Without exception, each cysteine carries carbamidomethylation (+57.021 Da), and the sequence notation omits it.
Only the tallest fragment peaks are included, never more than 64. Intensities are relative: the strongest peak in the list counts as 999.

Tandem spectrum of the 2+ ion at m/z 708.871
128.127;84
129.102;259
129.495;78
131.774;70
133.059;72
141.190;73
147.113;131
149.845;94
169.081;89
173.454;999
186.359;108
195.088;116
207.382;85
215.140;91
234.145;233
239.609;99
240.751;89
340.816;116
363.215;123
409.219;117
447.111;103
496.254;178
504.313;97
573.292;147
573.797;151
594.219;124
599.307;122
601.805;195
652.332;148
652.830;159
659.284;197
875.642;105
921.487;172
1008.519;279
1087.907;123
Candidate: LTGHSSTKEELSK, probability 0.99
Modified residues: none | Formula: C59H101N17O23 | Bond coverage: 7 of 12 | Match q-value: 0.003 | Order not shown by the fragments: S6-L11
Assigned peaks: y1 +K = 147.113, y2 +S = 234.145, y8 = 921.487, y9 +S = 1008.519, y10 2+ +H = 573.292, y11 2+ +G = 601.805, y12 2+ +T = 652.332, b2 +LT = 215.140, b4 +GH = 409.219, b5 +S = 496.254, y1-H2O = 129.102, y10 2+ isotope = 573.797, y12 2+ isotope = 652.830

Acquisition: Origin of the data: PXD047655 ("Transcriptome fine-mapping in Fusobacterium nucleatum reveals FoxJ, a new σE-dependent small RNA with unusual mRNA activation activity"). Species of origin: Fusobacterium nucleatum subsp. nucleatum ATCC 23726. Sample details: strain: ATCC 23726; material: cells; genome: NZ_CP028109.1. The protease here was trypsin. The instrument was Orbitrap Fusion, and the fragmentation method was HCD.